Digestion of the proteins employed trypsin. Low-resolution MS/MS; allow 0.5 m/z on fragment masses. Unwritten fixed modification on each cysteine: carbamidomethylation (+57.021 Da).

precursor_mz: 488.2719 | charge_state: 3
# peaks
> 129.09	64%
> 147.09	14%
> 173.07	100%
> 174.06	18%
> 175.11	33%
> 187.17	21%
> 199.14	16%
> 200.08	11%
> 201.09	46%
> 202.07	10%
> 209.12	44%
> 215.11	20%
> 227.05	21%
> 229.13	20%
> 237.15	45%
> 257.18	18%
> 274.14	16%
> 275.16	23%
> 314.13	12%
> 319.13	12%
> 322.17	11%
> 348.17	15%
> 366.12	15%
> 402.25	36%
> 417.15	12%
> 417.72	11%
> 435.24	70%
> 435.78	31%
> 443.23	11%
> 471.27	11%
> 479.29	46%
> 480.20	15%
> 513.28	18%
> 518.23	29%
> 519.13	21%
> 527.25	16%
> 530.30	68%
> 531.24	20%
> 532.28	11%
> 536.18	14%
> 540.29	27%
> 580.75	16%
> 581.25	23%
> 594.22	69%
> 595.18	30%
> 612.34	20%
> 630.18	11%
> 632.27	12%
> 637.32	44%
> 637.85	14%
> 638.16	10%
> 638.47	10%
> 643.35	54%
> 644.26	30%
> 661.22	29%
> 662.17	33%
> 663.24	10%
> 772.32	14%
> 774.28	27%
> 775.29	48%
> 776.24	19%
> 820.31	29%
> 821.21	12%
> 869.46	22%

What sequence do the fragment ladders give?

In neutral form, the 3+ precursor at m/z 488.2719 has a mass of 1461.794 Da.

Start at 19.018 (water plus a proton) and follow the y series from the C-terminus:
y1 175.11: +156.09 = R
y2 274.14: +99.03 = V
y3 402.25: +128.11 = K/Q
y4 530.30: +128.05 = K/Q
y5 643.35: +113.05 = L/I
y7 869.46: +226.11 = perhaps E + P, or L/I + L/I (order unknown)
From the final y ion to the whole peptide (MH+): 593.34 = an unassigned stretch

The b series goes from the N-terminus, and its starting value is a proton (1.007):
b2 237.15: +236.14 = perhaps H + V (order unknown)
b3 366.12: +128.97 = E
b4 479.29: +113.17 = L/I
b5 594.22: +114.93 = D
b7 820.31: +226.09 = perhaps E + P, or L/I + L/I (order unknown)

Sequence with mass gaps: {236.14}ELD{226.09}L(K/Q)(K/Q)VR. Read L as L or I.

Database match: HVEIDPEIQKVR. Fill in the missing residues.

HV accounts for the 236.14 gap (calc. 236.127).
PE accounts for the 226.09 gap (calc. 226.095).
Peptide mass: 1461.794 Da (calculated).

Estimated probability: 0.99
Ions assigned: {"y1": 175.11, "y2": 274.14, "y3": 402.25, "y4": 530.30, "y5": 643.35, "y7": 869.46, "y7++": 435.24, "b2": 237.15, "b3": 366.12, "b4": 479.29, "b5": 594.22, "b7": 820.31, "y2-NH3": 257.18, "y4-NH3": 513.28, "b3-H2O": 348.17, "a2": 209.12, "b4 M+1": 480.20, "b5 M+1": 595.18, "y5 M+1": 644.26, "b7 M+1": 821.21}